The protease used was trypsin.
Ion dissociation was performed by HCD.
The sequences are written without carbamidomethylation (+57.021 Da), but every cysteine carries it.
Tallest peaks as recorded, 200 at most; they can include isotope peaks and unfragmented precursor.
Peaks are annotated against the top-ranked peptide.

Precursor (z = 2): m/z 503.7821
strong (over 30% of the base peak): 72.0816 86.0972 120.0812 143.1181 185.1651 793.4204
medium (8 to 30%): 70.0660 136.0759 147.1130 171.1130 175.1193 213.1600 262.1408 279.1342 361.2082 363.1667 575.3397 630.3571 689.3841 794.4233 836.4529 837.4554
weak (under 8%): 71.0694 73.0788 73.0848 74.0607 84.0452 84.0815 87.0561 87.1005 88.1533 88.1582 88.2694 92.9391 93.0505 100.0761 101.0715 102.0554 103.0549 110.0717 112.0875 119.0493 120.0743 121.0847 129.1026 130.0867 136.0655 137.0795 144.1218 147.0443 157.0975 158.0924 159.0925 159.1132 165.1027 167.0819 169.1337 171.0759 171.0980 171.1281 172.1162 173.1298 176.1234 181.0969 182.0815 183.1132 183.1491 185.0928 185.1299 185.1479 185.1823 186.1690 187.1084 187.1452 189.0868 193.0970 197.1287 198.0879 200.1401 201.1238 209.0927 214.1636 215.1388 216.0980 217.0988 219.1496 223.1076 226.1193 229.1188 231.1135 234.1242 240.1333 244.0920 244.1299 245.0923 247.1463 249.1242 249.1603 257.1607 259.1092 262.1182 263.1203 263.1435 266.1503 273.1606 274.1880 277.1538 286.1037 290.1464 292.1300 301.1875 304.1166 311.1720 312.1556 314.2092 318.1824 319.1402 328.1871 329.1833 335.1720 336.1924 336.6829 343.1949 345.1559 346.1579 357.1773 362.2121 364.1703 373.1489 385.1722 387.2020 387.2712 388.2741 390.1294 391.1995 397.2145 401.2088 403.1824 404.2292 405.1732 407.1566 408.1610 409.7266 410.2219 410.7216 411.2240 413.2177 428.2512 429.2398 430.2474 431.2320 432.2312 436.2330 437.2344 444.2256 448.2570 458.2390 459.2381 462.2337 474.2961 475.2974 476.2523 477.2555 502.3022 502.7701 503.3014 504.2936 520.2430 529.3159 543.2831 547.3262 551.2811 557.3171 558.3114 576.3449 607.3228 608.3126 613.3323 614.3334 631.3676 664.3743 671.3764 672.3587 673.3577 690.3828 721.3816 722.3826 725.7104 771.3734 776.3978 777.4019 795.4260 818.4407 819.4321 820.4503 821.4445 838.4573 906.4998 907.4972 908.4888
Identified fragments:
72.0816 imm. V
73.0848 imm. V M+1
74.0607 imm. T
84.0815 imm. K-NH3
86.0972 imm. L/I
87.0561 imm. N
87.1005 imm. L/I M+1
120.0812 imm. F
121.0847 imm. F M+1
129.1026 y1-H2O
130.0867 y1-NH3
143.1181 a2
144.1218 a2 M+1
147.1130 y1
171.1130 b2
172.1162 b2 M+1
185.1651 internal IV-CO
186.1690 internal IV-CO M+1
187.1452 internal TI-CO
197.1287 internal TI-H2O
198.0879 internal NT-H2O
213.1600 internal IV
214.1636 internal IV M+1
215.1388 internal TI
216.0980 internal NT
219.1496 internal VF-CO
234.1242 internal FN-CO
244.1299 y2-H2O
247.1463 internal VF
262.1182 internal FN
262.1408 y2
263.1203 internal FN M+1
263.1435 y2 M+1
311.1720 internal NTI-H2O
314.2092 internal TIV
318.1824 b3
328.1871 internal IVD
329.1833 internal NTI
336.1924 y6-H2O++
336.6829 y6-NH3++
343.1949 y3-H2O
345.1559 internal FNT-H2O
346.1579 internal FNT-H2O M+1
361.2082 y3
362.2121 y3 M+1
363.1667 internal FNT
364.1703 internal FNT M+1
409.7266 y7-H2O++
428.2512 internal NTIV
462.2337 internal VFNT
474.2961 y4
475.2974 y4 M+1
476.2523 internal FNTI
477.2555 internal FNTI M+1
558.3114 y5-NH3
575.3397 y5
576.3449 y5 M+1
671.3764 y6-H2O
672.3587 y6-NH3
673.3577 y6-NH3 M+1
689.3841 y6
690.3828 y6 M+1
818.4407 y7-H2O
819.4321 y7-NH3
836.4529 y7
837.4554 y7 M+1
838.4573 y7 M+2
Candidate sequences: {"AVFNTIVDK": "99%"}
Molecular formula: C46H75N11O14
Mass error: +0.1 ppm
Explained intensity: 66%
Bond coverage: 7 of 8
Neutral mass: 1005.550 Da